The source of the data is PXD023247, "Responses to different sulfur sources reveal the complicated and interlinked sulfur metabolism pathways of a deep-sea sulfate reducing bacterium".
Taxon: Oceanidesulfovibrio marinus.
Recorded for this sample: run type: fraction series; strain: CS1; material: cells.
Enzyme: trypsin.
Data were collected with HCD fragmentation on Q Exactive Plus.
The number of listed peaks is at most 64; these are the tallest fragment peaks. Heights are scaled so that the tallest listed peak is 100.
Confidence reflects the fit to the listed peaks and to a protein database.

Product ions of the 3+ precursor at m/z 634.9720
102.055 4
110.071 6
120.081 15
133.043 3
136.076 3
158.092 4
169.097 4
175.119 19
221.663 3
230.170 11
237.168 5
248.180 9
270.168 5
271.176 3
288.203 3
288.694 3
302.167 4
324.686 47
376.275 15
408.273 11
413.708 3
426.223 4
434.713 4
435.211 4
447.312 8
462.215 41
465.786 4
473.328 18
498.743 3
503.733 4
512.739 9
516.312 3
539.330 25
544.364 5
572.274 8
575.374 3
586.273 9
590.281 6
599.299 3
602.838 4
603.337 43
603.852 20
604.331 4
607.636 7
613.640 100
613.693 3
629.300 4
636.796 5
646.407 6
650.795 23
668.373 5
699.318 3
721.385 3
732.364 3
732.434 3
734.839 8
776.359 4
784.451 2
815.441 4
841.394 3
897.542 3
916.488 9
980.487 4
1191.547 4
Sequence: [TMT6plex]-RFDC[Carbamidomethyl]DTFEPAM[Oxidation]LR, confident
PTMs: a TMT 6/10/11-plex tag on the N-terminus, carbamidomethylation on C4 and oxidation on M11
Elemental formula: C79[13C]4H128N21[15N]O25S2
Calculated monoisotopic mass: 1901.8967 Da
Precursor error: -1.3 ppm
Matched intensity: 61%
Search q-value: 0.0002
Protein match: Histidinol dehydrogenase (hisD, A0ABX6NEK1)
Position in protein: 56-68
Organism: Oceanidesulfovibrio marinus
Precursor neutral mass: 1901.894 Da
Order not shown by the fragments: R1-D3, C4-D5
Marked peaks:
102.055 4 Imm-E
110.071 6 ?
120.081 15 Imm-F
133.043 3 Imm-C(cam)
136.076 3 ?
158.092 4 y1-NH3
169.097 4 PA internal
175.119 19 y1
221.663 3 ?
230.170 11 intact tag
237.168 5 ?
248.180 9 ?
270.168 5 y5-CH4SO++
271.176 3 y2-NH3
288.203 3 y2
288.694 3 ?
302.167 4 y5++
324.686 47 b3++
376.275 15 ?
408.273 11 ?
413.708 3 ?
426.223 4 ?
434.713 4 ?
435.211 4 ?
447.312 8 ?
462.215 41 b5++
465.786 4 ?
473.328 18 ?
498.743 3 ?
503.733 4 b6-H2O++
512.739 9 b6++
516.312 3 b2-NH3
539.330 25 y5-CH4SO
544.364 5 ?
572.274 8 ?
575.374 3 ?
586.273 9 b7++
590.281 6 ?
599.299 3 ?
602.838 4 ?
603.337 43 ?
603.852 20 ?
604.331 4 ?
607.636 7 ?
613.640 100 parent-CH4SO+++
613.693 3 ?
629.300 4 parent-NH3+++
636.796 5 ?
646.407 6 ?
650.795 23 b8++
668.373 5 y6-CH4SO
699.318 3 b9++
721.385 3 ?
732.364 3 y6
732.434 3 ?
734.839 8 b10++
776.359 4 ?
784.451 2 ?
815.441 4 y7-CH4SO
841.394 3 ?
897.542 3 ?
916.488 9 y8-CH4SO
980.487 4 y8
1191.547 4 y10-CH4SO